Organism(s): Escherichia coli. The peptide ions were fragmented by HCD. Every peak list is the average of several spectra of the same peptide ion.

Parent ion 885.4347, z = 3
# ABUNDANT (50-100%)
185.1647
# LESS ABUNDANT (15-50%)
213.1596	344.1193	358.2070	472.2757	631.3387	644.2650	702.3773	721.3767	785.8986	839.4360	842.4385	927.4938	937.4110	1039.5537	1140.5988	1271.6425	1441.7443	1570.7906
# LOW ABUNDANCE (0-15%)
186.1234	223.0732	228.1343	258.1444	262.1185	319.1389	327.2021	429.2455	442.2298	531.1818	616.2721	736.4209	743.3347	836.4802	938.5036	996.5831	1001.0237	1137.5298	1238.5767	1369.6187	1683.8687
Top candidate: VINDNFGIIEGLMTTVHATTAT[Phospho]QK
Confidence: 0.95
Close rivals: none close
Modified residues: phosphorylation on T22
Elemental formula: C112H185N30O40PS
Intensity explained: 86%
Bond coverage: 7 of 23
From protein: Glyceraldehyde-3-phosphate dehydrogenase A (gapA, P0A9B2)
Stretches of unproven order: V1-I2, N5-L12, T15-V16, H17-K24
Labelled peaks: a2 at 185.1647 | b2 at 213.1596 | int(IN) at 228.1343 | y2-NH3 at 258.1444 | int(NF) at 262.1185 | int(NFG) at 319.1389 | b3 at 327.2021 | int(NDN) at 344.1193 | y3-H3PO4 at 358.2070 | y4-H3PO4 at 429.2455 | b4 at 442.2298 | y6-H3PO4 at 631.3387 | y7-H3PO4 at 702.3773 | y14-H3PO4²⁺ at 721.3767 | b7-NH3 at 743.3347 | y15-H3PO4²⁺ at 785.8986 | y8-H3PO4 at 839.4360 | y16-H3PO4²⁺ at 842.4385 | y18-H3PO4²⁺ at 927.4938 | y8 at 937.4110 | y9-H3PO4 at 938.5036 | y19-H3PO4²⁺ at 1001.0237 | y10-H3PO4 at 1039.5537 | y10 at 1137.5298 | y11-H3PO4 at 1140.5988 | y11 at 1238.5767 | y12-H3PO4 at 1271.6425 | y12 at 1369.6187 | y14-H3PO4 at 1441.7443 | y15-H3PO4 at 1570.7906 | y16-H3PO4 at 1683.8687